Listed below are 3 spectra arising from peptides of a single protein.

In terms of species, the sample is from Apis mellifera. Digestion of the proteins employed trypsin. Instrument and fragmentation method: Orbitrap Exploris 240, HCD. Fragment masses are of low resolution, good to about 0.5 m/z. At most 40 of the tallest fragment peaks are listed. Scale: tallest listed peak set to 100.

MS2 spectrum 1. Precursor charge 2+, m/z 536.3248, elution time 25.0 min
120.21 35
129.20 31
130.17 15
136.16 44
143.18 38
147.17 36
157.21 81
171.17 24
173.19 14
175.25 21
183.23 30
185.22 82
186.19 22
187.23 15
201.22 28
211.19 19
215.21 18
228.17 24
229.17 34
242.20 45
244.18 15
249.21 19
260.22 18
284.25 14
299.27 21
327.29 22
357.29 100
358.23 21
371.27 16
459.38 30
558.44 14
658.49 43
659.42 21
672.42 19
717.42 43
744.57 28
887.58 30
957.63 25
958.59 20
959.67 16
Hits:
1. LAGISSSVPIK: 0.99
Marked peaks:
147.17	y1
260.22	y2
357.29	y3
717.42	y7
887.58	y9
958.59	y10
185.22	b2
242.20	b3
129.20	y1-H2O
157.21	a2
327.29	a4
358.23	y3 13C
959.67	y10 13C

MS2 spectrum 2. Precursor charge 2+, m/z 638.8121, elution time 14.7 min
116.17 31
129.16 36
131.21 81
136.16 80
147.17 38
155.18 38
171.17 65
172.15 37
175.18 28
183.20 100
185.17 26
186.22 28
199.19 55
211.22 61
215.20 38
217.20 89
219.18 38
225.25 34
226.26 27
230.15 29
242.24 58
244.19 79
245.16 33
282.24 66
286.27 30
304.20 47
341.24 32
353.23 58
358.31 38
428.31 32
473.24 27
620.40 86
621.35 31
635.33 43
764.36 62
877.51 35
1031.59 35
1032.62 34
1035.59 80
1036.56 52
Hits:
1. IQSDNVFDNPK: 0.99
Marked peaks:
147.17	y1
244.19	y2
358.31	y3
473.24	y4
620.40	y5
1035.59	y9
242.24	b2
129.16	y1-H2O
225.25	b2-NH3
621.35	y5 13C
1036.56	y9 13C

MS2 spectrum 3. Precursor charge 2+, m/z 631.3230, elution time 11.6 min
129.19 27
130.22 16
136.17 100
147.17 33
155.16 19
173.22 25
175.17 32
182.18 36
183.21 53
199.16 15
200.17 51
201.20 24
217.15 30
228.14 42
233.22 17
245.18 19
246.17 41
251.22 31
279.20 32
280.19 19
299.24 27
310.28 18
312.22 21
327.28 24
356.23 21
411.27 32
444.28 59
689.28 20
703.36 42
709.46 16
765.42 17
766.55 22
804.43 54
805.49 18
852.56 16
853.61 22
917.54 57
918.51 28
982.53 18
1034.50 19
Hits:
1. SGTVLTGSDAPTR: 0.99
Marked peaks:
175.17	y1
444.28	y4
703.36	y7
804.43	y8
917.54	y9
246.17	b3
356.23	y3-NH3
228.14	b3-H2O
327.28	b4-H2O
805.49	y8 13C
918.51	y9 13C

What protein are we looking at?
Uncharacterized protein LOC724402 isoform X1 (LOC724402, A0A7M7L2A8).